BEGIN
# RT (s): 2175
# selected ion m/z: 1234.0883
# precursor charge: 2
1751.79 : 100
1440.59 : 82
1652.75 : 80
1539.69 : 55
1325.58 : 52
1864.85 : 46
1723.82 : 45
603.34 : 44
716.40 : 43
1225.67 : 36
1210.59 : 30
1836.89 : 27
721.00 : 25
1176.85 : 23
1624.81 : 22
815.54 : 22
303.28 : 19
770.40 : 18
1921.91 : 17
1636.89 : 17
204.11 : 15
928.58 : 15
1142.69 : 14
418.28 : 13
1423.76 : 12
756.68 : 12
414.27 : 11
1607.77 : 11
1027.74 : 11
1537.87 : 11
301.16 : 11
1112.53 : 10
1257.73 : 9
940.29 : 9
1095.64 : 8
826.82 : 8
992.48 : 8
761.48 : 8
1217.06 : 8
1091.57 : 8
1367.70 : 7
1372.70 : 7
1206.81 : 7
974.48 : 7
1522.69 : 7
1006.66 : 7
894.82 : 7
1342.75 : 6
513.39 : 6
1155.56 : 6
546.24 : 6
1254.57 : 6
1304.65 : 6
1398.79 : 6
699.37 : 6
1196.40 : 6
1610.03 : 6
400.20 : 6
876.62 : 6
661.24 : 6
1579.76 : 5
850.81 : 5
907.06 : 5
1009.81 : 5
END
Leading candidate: DGLYTEMREDDDVLVLGQDVGK
Conf.: 0.99
Other contenders: none found
Elemental formula: C104H167N27O40S | Precursor mass error: +1.5 ppm | Explained intensity: 78% | Cleavages seen: 14 of 21 | Order not shown by the fragments: G2-L3, Y4-E9, G21-K22
Annotated peaks: 204.11: y_2 +GK | 303.28: y_3 +V | 418.28: y_4 +D | 546.24: y_5 +Q | 603.34: y_6 +G | 716.40: y_7 +L | 815.54: y_8 +V | 928.58: y_9 +L | 1027.74: y_10 +V | 1142.69: y_11 +D | 1257.73: y_12 +D | 1372.70: y_13 +D | 1091.57: y_19 2+ | 1176.85: y_21 2+ +GL | 1095.64: b_9 | 1210.59: b_10 +D | 1325.58: b_11 +D | 1440.59: b_12 +D | 721.00: b_12 2+ | 1539.69: b_13 +V | 770.40: b_13 2+ | 1652.75: b_14 +L | 826.82: b_14 2+ | 1751.79: b_15 +V | 876.62: b_15 2+ | 1864.85: b_16 +L | 1921.91: b_17 +G | 400.20: y_4-H2O | 699.37: y_7-NH3 | 661.24: b_6-H2O | 1522.69: b_13-NH3 | 761.48: b_13-H2O 2+ | 1624.81: a_14 | 1723.82: a_15 | 1836.89: a_16

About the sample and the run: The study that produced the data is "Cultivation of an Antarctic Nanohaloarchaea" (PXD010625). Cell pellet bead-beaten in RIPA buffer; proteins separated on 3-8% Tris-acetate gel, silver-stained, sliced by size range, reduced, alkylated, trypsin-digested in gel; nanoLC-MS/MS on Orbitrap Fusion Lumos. Sample conditions: run type: fraction series; organism: Candidatus Nanohaloarchaeum antarcticus with Halorubrum lacusprofundi (enrichment co-culture); material: cells (whole cell protein extract); extract: SDS-PAGE gel slice, in-gel trypsin digest; fraction: gel slice below 52 kDa. enzyme=trypsin. The spectra were recorded on Orbitrap Fusion Lumos. The fragment scans are low resolution (about ±0.5 m/z).